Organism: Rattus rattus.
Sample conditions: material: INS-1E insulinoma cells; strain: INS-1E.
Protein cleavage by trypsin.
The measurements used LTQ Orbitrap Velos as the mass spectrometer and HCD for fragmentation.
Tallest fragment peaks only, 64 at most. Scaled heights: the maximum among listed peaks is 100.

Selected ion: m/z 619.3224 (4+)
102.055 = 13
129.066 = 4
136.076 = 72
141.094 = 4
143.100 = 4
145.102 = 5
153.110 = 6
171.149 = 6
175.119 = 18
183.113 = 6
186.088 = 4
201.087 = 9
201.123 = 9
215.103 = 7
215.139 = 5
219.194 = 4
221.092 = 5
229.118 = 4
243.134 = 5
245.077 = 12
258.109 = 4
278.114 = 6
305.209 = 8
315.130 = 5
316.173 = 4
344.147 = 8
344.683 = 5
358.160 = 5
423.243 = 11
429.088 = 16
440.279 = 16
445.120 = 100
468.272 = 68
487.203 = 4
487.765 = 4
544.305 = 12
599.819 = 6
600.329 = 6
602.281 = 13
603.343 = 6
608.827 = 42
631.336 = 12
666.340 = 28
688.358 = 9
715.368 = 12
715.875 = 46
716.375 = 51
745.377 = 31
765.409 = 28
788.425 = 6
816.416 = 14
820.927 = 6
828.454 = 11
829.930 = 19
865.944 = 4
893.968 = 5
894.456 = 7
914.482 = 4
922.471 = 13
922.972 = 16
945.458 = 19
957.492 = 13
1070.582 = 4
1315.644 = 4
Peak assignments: 102.055 is E immonium, 129.066 is internal GA, 136.076 is Y immonium, 175.119 is y1, 186.088 is internal GGA, 201.087 is internal AE, 201.123 is internal EV-CO, 215.103 is internal VD, 215.139 is internal EI-CO, 221.092 is internal YG, 229.118 is internal EV, 243.134 is internal EI, 245.077 is internal DE, 258.109 is internal GAE, 278.114 is internal YGG, 305.209 is whole tag, 315.130 is internal GGAE, 344.147 is internal VDE, 358.160 is internal DEI, 423.243 is y6++, 440.279 is a1, 468.272 is b1, 487.203 is internal DEIE, 487.765 is y7++, 544.305 is y8++, 599.819 is y9-H2O++, 600.329 is y9-H2O++ isotope, 602.281 is y4-NH3, 603.343 is a2, 608.827 is y9++, 631.336 is b2, 666.340 is y10++, 688.358 is b3, 715.368 is y5-NH3, 715.875 is y11++, 716.375 is y11++ isotope, 745.377 is b4, 765.409 is y12++, 788.425 is a5, 816.416 is b5, 820.927 is y13-H2O++, 828.454 is y6-NH3, 829.930 is y13++, 893.968 is y15++, 894.456 is y15++ isotope, 922.471 is y16++, 922.972 is y16++ isotope, 945.458 is b6, 957.492 is y7-NH3, 1070.582 is y8-NH3
Interpretation: (itraq8)-YYGGAEVVDEIELLC(cam)QRR
P(correct): 0.99
Modifications: an iTRAQ 8-plex tag on the N-terminus and carbamidomethylation on C15
Calculated monoisotopic mass: 2473.2578 Da
Error: +1.1 ppm
Explained intensity: 81%
Cleavages seen: 13 of 17
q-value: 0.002
From protein: Serine hydroxymethyltransferase (Shmt2, A6HQW0)
Residues the ladder does not order: L13-R17